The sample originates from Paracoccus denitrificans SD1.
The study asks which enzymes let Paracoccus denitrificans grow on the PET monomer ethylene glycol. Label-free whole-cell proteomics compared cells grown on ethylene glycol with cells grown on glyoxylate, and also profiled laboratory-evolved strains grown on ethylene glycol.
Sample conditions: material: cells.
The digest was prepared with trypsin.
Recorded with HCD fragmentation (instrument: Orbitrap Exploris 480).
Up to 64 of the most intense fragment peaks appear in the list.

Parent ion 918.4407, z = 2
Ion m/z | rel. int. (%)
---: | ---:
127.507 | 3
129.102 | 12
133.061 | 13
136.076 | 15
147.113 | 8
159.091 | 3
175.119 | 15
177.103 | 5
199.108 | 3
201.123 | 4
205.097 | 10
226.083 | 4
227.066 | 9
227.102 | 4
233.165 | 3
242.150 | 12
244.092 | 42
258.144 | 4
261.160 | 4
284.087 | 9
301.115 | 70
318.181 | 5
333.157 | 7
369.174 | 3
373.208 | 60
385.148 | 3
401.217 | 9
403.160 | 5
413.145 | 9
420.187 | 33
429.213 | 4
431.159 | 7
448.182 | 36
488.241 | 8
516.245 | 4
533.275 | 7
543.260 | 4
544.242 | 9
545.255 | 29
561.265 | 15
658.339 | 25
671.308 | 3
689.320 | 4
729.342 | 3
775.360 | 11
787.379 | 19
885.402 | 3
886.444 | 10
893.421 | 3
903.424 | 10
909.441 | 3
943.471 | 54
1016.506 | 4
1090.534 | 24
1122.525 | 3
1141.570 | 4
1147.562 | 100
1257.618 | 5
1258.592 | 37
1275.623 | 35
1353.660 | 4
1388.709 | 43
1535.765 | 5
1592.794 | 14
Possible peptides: {"DQGFLQGFGVELGDPEK": "99%"}
Explained intensity: 86%
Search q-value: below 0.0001
Taxon: Paracoccus denitrificans
Ion assignments: 147.113: y1 +K; 373.208: y3 +PE; 488.241: y4 +D; 545.255: y5 +G; 658.339: y6 +L; 787.379: y7 +E; 886.444: y8 +V; 943.471: y9 +G; 1090.534: y10 +F; 1147.562: y11 +G; 1275.623: y12 +Q; 1388.709: y13 +L; 1535.765: y14 +F; 1592.794: y15 +G; 244.092: b2 +DQ; 301.115: b3 +G; 448.182: b4 +F; 561.265: b5 +L; 689.320: b6 +Q; 893.421: b8 +GF; 129.102: y1-H2O; 258.144: y2-H2O; 1257.618: y12-H2O; 1258.592: y12-NH3; 226.083: b2-H2O; 227.066: b2-NH3; 284.087: b3-NH3; 431.159: b4-NH3; 543.260: b5-H2O; 544.242: b5-NH3; 671.308: b6-H2O; 420.187: a4; 533.275: a5; 909.441: precursor-H2O++; 177.103: internal-GF-CO; 199.108: internal-PE-CO; 205.097: internal-GF; 227.102: internal-PE; 233.165: internal-FL-CO; 242.150: internal-LQ; 261.160: internal-FL; 318.181: internal-GFL; 333.157: internal-QGF